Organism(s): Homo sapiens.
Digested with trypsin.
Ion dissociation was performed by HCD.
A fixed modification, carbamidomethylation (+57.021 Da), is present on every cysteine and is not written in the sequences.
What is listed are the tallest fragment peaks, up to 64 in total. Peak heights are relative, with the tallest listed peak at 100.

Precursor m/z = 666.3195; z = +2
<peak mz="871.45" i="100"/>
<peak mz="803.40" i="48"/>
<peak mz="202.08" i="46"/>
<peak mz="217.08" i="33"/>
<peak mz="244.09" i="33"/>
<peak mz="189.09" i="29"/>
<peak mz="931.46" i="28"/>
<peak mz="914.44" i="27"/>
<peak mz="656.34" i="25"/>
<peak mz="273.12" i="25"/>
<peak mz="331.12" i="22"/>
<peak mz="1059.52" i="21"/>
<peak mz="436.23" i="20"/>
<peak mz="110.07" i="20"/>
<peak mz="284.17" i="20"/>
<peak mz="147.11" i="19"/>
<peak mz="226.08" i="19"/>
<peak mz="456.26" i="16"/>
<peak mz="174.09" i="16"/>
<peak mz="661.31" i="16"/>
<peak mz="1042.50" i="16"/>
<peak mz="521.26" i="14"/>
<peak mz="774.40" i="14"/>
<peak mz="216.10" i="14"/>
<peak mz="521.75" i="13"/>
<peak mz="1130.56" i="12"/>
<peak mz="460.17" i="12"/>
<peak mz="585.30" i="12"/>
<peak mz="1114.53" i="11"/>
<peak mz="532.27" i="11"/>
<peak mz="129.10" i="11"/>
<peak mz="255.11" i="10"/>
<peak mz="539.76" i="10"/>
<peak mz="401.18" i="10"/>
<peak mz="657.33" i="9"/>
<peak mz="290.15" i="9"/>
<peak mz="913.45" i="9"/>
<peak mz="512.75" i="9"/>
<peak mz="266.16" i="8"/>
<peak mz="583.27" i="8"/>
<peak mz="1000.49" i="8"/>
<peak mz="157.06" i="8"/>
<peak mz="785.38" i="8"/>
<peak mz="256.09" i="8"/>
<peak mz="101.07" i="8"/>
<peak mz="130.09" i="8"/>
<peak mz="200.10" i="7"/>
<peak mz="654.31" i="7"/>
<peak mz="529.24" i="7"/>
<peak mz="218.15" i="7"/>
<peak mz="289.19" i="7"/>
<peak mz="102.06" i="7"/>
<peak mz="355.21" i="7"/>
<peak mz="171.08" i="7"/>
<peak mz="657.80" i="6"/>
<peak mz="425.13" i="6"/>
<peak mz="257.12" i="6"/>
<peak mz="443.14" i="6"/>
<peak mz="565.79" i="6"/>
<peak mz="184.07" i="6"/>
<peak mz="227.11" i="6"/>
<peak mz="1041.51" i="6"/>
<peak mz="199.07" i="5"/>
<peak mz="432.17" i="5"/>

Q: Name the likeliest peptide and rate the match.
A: NSAQQFAETAHK, probability 0.99

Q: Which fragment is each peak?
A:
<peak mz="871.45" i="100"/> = n/a
<peak mz="803.40" i="48"/> = y7
<peak mz="202.08" i="46"/> = b2
<peak mz="217.08" i="33"/> = n/a
<peak mz="244.09" i="33"/> = n/a
<peak mz="189.09" i="29"/> = n/a
<peak mz="931.46" i="28"/> = y8
<peak mz="914.44" i="27"/> = y8-NH3
<peak mz="656.34" i="25"/> = y6
<peak mz="273.12" i="25"/> = b3
<peak mz="331.12" i="22"/> = n/a
<peak mz="1059.52" i="21"/> = y9
<peak mz="436.23" i="20"/> = n/a
<peak mz="110.07" i="20"/> = immonium H
<peak mz="284.17" i="20"/> = y2
<peak mz="147.11" i="19"/> = y1
<peak mz="226.08" i="19"/> = n/a
<peak mz="456.26" i="16"/> = y4
<peak mz="174.09" i="16"/> = a2
<peak mz="661.31" i="16"/> = n/a
<peak mz="1042.50" i="16"/> = y9-NH3
<peak mz="521.26" i="14"/> = y9-H2O 2+
<peak mz="774.40" i="14"/> = n/a
<peak mz="216.10" i="14"/> = n/a
<peak mz="521.75" i="13"/> = y9-NH3 2+
<peak mz="1130.56" i="12"/> = y10
<peak mz="460.17" i="12"/> = n/a
<peak mz="585.30" i="12"/> = y5
<peak mz="1114.53" i="11"/> = n/a
<peak mz="532.27" i="11"/> = n/a
<peak mz="129.10" i="11"/> = y1-H2O
<peak mz="255.11" i="10"/> = b3-H2O
<peak mz="539.76" i="10"/> = n/a
<peak mz="401.18" i="10"/> = b4
<peak mz="657.33" i="9"/> = n/a
<peak mz="290.15" i="9"/> = n/a
<peak mz="913.45" i="9"/> = y8-H2O
<peak mz="512.75" i="9"/> = n/a
<peak mz="266.16" i="8"/> = y2-H2O
<peak mz="583.27" i="8"/> = n/a
<peak mz="1000.49" i="8"/> = n/a
<peak mz="157.06" i="8"/> = n/a
<peak mz="785.38" i="8"/> = n/a
<peak mz="256.09" i="8"/> = b3-NH3
<peak mz="101.07" i="8"/> = immonium Q
<peak mz="130.09" i="8"/> = y1-NH3
<peak mz="200.10" i="7"/> = AQ internal
<peak mz="654.31" i="7"/> = n/a
<peak mz="529.24" i="7"/> = b5
<peak mz="218.15" i="7"/> = n/a
<peak mz="289.19" i="7"/> = n/a
<peak mz="102.06" i="7"/> = immonium E
<peak mz="355.21" i="7"/> = y3
<peak mz="171.08" i="7"/> = n/a
<peak mz="657.80" i="6"/> = parent-NH3 2+
<peak mz="425.13" i="6"/> = n/a
<peak mz="257.12" i="6"/> = QQ internal
<peak mz="443.14" i="6"/> = n/a
<peak mz="565.79" i="6"/> = y10 2+
<peak mz="184.07" i="6"/> = b2-H2O
<peak mz="227.11" i="6"/> = n/a
<peak mz="1041.51" i="6"/> = y9-H2O
<peak mz="199.07" i="5"/> = n/a
<peak mz="432.17" i="5"/> = n/a
Another precursor seems to contribute: SENEPIENEAAK [z=2] - b2 217.08, y2 218.15, y3 289.19, b3 331.12, b4 460.17, y5 532.27, y6 661.31, y7 774.40, y8 871.45, y9 1000.49, y10 1114.53